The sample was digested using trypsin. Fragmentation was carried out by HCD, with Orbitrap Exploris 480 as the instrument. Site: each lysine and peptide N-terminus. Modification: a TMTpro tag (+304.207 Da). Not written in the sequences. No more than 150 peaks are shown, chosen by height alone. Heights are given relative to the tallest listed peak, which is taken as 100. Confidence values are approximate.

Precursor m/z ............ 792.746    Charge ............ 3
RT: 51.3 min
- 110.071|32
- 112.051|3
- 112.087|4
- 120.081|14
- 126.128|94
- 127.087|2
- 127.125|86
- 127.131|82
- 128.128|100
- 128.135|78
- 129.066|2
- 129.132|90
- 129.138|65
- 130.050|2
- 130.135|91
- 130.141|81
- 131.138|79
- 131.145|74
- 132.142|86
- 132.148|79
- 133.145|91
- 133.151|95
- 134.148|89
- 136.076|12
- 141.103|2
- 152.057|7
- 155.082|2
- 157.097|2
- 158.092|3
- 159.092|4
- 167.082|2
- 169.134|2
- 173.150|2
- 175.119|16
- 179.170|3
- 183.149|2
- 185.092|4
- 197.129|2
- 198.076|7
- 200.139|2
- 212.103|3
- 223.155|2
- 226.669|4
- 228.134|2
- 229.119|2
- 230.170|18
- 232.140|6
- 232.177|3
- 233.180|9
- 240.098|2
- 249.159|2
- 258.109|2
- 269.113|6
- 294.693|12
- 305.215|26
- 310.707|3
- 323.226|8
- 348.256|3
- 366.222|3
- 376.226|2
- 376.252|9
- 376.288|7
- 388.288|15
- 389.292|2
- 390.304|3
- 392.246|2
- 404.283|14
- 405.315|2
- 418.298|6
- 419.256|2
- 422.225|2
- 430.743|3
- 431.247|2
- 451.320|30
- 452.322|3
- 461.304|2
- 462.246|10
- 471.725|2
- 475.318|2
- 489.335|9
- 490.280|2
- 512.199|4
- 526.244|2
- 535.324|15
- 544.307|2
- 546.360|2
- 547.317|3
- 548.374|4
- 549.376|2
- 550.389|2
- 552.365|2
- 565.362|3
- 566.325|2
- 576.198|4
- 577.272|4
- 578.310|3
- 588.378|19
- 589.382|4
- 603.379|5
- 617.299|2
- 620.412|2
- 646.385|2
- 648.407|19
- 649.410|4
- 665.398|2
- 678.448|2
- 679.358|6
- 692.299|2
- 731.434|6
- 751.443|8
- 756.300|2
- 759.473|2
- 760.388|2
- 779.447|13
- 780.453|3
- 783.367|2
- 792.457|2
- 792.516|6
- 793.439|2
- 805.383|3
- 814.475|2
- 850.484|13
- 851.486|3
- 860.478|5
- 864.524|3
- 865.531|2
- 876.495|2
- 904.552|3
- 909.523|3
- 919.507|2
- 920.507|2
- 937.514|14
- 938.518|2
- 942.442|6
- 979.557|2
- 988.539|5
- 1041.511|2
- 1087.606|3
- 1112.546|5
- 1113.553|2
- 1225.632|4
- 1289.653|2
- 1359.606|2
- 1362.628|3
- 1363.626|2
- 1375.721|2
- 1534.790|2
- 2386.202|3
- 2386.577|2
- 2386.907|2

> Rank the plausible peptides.
VMLMASPSM[Oxidation]EDLYHK (0.99)

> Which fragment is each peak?
110.07 = imm(H); 126.13 = reporter; 127.13 = reporter; 127.13 = reporter; 128.13 = reporter; 128.14 = reporter; 129.13 = reporter; 129.14 = reporter; 130.14 = reporter; 130.14 = reporter; 131.14 = reporter; 131.15 = reporter; 132.14 = reporter; 132.15 = reporter; 133.15 = reporter; 133.15 = reporter; 134.15 = reporter; 136.08 = imm(Y); 294.69 = y2++; 305.22 = tag ion; 376.23 = y3++; 376.29 = a1; 404.28 = b1; 451.32 = y1; 452.32 = y1 M+1; 490.28 = y5++; 535.32 = b2; 576.20 = PSM[Oxidation]ED internal; 588.38 = y2; 589.38 = y2 M+1; 620.41 = a3; 648.41 = b3; 649.41 = b3 M+1; 751.44 = y3; 779.45 = b4; 780.45 = b4 M+1; 850.48 = b5; 851.49 = b5 M+1; 864.52 = y4; 865.53 = y4 M+1; 909.52 = a6; 919.51 = b6-H2O; 920.51 = b6-H2O M+1; 937.51 = b6; 938.52 = b6 M+1; 979.56 = y5; 1375.72 = y9-CH4SO

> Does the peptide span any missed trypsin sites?
Count: 0.

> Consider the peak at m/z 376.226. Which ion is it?
The signal at m/z 376.226 corresponds to y3++, namely the last 3 residues (YHK), charge 2+.

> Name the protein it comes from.
Cell division cycle and apoptosis regulator protein 1 (CCAR1, Q8IX12), residues 449 to 463.

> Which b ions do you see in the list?
b1, b2, b3, b4, b5 and b6.